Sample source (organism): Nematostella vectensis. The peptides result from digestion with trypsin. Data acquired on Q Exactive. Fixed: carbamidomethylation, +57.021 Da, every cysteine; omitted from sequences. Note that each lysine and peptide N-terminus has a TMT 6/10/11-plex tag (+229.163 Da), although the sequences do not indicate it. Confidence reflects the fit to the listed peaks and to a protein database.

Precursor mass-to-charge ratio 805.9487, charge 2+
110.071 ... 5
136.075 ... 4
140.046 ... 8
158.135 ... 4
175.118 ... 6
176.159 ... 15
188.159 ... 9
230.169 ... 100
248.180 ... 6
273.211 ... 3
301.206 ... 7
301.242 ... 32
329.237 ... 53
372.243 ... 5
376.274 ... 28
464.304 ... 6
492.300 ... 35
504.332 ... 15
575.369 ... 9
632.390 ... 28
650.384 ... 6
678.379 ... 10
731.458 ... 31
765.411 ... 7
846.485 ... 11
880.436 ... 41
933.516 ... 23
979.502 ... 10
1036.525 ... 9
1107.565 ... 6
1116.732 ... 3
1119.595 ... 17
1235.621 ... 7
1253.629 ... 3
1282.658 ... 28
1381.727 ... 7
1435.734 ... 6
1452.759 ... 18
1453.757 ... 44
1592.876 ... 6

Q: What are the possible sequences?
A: VYWSDVGAQK (prob. 99%)

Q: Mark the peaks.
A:
intact tag	230.169
b1	329.237
b5	880.436
b2	492.300
a1	301.242
y5	731.458
y4	632.390
y1	376.274
y9	1282.658
y7	933.516
y8	1119.595
y2	504.332
y6	846.485
b3	678.379
b6	979.502
b7	1036.525
y3	575.369
b4	765.411
b9	1235.621
a3	650.384
b8	1107.565
a2	464.304
immonium Y	136.075